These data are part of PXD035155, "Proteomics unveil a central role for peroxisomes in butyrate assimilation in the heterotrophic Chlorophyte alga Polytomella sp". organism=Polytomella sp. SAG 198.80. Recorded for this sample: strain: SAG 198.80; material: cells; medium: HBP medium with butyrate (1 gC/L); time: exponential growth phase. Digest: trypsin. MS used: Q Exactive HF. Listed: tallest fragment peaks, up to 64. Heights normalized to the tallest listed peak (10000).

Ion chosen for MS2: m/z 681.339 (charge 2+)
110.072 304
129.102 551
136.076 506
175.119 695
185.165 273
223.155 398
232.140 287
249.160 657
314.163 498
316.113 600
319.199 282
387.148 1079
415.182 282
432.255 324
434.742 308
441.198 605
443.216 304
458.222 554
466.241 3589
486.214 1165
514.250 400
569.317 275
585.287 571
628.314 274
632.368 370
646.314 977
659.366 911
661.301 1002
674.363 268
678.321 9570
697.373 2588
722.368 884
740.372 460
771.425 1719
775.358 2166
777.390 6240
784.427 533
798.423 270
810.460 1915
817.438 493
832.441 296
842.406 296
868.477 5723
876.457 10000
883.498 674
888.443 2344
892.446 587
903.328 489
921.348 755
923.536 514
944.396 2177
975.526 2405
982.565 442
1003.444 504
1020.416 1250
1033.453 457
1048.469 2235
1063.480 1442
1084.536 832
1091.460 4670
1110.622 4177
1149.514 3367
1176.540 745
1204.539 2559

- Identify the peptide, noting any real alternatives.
  AAEDVVVPDGFSR, almost certain

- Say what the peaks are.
  y8 = 876.457, y6 = 678.321, y7 = 777.390, y4 = 466.241, y9 = 975.526, b5 = 486.214, b4 = 387.148, y1 = 175.119, internal AED = 316.113, b6 = 585.287, a5 = 458.222, internal EDVV = 443.216, internal AEDV = 415.182

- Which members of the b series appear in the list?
  b4, b5 and b6.

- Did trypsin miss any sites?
  None.

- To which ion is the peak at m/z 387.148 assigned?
  The peak at m/z 387.148 comes from b4, that is, the first 4 residues (AAED), charge 1+.